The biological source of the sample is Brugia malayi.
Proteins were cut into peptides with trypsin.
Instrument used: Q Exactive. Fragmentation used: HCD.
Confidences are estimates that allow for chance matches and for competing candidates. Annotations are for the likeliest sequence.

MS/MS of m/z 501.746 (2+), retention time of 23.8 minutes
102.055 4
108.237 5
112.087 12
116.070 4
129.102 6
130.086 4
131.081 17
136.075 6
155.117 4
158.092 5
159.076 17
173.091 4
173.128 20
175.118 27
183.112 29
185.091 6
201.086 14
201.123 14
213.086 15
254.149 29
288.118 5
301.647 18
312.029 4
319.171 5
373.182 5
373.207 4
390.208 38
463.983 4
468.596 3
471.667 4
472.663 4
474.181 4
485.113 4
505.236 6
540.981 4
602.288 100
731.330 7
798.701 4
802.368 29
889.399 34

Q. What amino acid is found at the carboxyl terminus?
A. Arginine (R).

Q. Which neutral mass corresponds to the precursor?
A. Result 1001.477 Da; calc: (m/z − 1.00728) × 2.

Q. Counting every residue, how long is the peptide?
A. 10 residues in total.

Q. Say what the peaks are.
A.
175.118: y_1 +R
319.171: y_3 +SG
390.208: y_4 +A
505.236: y_5 +D
602.288: y_6 +P
301.647: y_6 2+
731.330: y_7 +E
802.368: y_8 +A
889.399: y_9 +S
201.123: b_2 +IS
158.092: y_1-NH3
373.182: y_4-NH3
183.112: b_2-H2O
254.149: b_3-H2O
173.128: a_2
131.081: int SA-CO
159.076: int SA
173.091: int AE-CO
185.091: int PD-CO
201.086: int AE
213.086: int PD
288.118: int SAE
102.055: immonium E
112.087: immonium R-NH3

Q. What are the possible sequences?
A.
1. ISAEPDASGR 0.99

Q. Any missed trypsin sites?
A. No site was missed.

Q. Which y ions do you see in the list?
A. y1, y3, y4, y5, y6, y7, y8 and y9.

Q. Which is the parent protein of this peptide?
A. BMA-HSR-9, isoform c (Bma-hsr-9, A0A1P6C612), residues 628 to 637.